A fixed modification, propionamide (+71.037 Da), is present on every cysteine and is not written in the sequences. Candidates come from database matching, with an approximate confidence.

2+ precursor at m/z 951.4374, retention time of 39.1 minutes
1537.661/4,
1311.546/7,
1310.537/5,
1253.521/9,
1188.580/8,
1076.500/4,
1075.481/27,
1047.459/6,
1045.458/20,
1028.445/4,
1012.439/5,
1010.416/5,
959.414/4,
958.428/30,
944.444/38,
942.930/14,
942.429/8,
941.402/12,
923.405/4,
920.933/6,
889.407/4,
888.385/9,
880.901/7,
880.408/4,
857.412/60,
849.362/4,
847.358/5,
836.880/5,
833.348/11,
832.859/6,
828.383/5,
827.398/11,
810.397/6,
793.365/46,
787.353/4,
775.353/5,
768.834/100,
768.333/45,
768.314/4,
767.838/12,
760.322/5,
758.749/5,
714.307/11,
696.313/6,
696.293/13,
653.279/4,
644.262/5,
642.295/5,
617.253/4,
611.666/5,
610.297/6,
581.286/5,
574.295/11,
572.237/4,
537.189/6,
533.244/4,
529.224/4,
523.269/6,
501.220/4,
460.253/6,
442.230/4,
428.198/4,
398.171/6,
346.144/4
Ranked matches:
* AASSPDGQLMSPGENGEVR 99%
Mods: none; Elemental formula: C76H124N24O31S; Monoisotopic mass: 1900.8585 Da; Matched intensity: 49%; Order taken from the database: P5-D6, G7-Q8, P12-E14, G16-R19
Annotated peaks: 857.412 y8, 793.365 y15++, 944.444 y9, 958.428 b10, 1075.481 y10, 1045.458 b11, 942.930 parent-NH3++, 696.293 b8-H2O, 941.402 b10-NH3, 574.295 y5, 827.398 b9, 714.307 b8, 942.429 parent-H2O++, 1188.580 y11, 1311.546 b14-NH3, 460.253 y4, 828.383 y16-NH3++, 836.880 y16++, 642.295 int PDGQLM, 880.408 y17++, 529.224 b6, 1028.445 b11-NH3

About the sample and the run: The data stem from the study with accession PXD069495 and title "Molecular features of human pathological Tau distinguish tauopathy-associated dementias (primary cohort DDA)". Derived from Homo sapiens. Cortex homogenised, sarkosyl-insoluble fraction isolated by ultracentrifugation, FASP trypsin digestion with acrylamide alkylation, C18 desalting; nanoElute C18 90 min gradient on timsTOF Pro in DDA-PASEF mode. Recorded for this sample: material: cerebral cortex; clinical group: chronic traumatic encephalopathy; extract: sarkosyl-insoluble fraction. The digestion used trypsin. MS/MS acquired on timsTOF Pro.